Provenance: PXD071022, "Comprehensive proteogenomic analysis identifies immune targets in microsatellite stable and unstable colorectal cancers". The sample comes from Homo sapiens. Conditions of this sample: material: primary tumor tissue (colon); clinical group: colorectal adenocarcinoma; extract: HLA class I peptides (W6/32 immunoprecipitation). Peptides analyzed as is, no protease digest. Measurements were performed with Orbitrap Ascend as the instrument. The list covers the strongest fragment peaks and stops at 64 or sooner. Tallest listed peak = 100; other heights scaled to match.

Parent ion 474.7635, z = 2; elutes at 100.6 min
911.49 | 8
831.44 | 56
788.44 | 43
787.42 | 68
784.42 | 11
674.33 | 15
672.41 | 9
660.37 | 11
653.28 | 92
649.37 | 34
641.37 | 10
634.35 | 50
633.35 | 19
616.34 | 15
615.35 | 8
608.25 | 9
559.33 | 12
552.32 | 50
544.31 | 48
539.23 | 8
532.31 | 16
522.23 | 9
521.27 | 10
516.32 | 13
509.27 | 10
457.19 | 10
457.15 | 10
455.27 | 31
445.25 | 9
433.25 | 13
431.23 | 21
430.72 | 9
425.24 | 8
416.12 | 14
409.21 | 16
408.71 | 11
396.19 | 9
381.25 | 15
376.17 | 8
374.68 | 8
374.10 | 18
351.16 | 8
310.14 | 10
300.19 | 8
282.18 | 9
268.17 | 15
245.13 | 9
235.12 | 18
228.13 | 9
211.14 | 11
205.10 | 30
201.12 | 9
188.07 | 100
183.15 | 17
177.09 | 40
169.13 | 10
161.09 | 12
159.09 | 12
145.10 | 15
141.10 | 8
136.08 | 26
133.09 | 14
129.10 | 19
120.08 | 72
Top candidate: LPAVYPFAA (98%)
Error: +0.8 ppm
Intensity explained: 21%
From protein: Ras GTPase-activating-like protein IQGAP2 (IQGAP2, Q13576)
Species: Homo sapiens
Measured neutral mass: 947.512 Da
Ion assignments: imm. F = 120.08, imm. Y = 136.08, y(2) = 161.09, a(2) = 183.15, b(2) = 211.14, b(3) = 282.18, b(4) = 381.25, a(5) = 516.32, b(5) = 544.31, b(6) = 641.37, b(7) = 788.44